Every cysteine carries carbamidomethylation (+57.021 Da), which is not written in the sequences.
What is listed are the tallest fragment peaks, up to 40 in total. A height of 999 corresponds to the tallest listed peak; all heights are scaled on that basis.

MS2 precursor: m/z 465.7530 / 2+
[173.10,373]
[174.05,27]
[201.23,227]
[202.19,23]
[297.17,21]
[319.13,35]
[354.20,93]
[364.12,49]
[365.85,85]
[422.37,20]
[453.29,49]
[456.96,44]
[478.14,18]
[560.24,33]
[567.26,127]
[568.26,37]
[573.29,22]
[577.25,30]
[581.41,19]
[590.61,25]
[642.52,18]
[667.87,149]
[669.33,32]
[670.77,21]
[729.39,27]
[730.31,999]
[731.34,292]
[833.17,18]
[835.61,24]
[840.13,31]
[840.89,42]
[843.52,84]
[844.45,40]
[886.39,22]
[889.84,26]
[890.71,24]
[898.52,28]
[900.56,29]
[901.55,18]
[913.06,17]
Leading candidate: SLYNVGGSK(+6) (firm, 99%)
PTMs: a heavy SILAC label on K9; Molecular formula: C34[13C]6H65N11O14; Monoisotopic mass: 929.4914 Da; Error: +0.1 ppm; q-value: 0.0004; From protein: Keratin, type II cytoskeletal 5 (Krt5, Q922U2); Location: 61-69; Taxon: Mus musculus
Ion assignments: 173.10 is a2; 201.23 is b2; 297.17 is y3; 354.20 is y4; 364.12 is b3; 365.85 is y7(2+); 422.37 is y8(2+); 453.29 is y5; 478.14 is b4; 560.24 is b5-NH3; 567.26 is y6; 568.26 is y6 13C; 577.25 is b5; 730.31 is y7; 731.34 is y7 13C; 843.52 is y8; 844.45 is y8 13C

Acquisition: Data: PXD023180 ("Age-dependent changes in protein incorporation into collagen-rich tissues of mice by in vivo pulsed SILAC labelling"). Material from Mus musculus was analysed. Recorded for this sample: treatment: pulsed SILAC heavy lysine diet. The digesting enzyme was trypsin. Fragmentation type: CID. Fragment masses are of low resolution, good to about 0.5 m/z.